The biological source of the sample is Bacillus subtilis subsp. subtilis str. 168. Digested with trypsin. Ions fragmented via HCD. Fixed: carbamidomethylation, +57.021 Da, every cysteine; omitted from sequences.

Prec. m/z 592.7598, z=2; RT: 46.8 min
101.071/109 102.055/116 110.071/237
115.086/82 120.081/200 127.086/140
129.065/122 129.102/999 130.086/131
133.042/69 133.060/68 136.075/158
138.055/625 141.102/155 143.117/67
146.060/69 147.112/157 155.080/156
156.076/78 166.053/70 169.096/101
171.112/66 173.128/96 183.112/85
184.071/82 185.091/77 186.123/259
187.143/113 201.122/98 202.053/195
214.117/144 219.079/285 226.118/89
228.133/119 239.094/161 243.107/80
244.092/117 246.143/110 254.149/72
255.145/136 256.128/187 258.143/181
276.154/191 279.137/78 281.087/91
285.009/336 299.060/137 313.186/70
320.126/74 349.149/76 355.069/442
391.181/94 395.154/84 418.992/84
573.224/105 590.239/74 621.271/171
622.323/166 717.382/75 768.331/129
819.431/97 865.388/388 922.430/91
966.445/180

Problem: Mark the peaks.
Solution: immonium E = 102.06 | immonium F = 120.08 | y1-H2O = 129.10 | y1-NH3 = 130.09 | y1 = 147.11 | b2-CH4SO = 155.08 | b2 = 219.08 | b3-CH4SO = 256.13 | y2-H2O = 258.14 | y2 = 276.15 | b3 = 320.13 | y3 = 391.18 | PFTED internal = 590.24 | y5 = 621.27 | y6 = 768.33 | y7 = 865.39 | y8 = 966.45

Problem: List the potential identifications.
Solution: AM(+15.99)TPFTEDEK - very strong, 99%

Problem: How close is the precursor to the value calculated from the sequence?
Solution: Compared with the calculated m/z (592.7606), the error amounts to -1.4 ppm.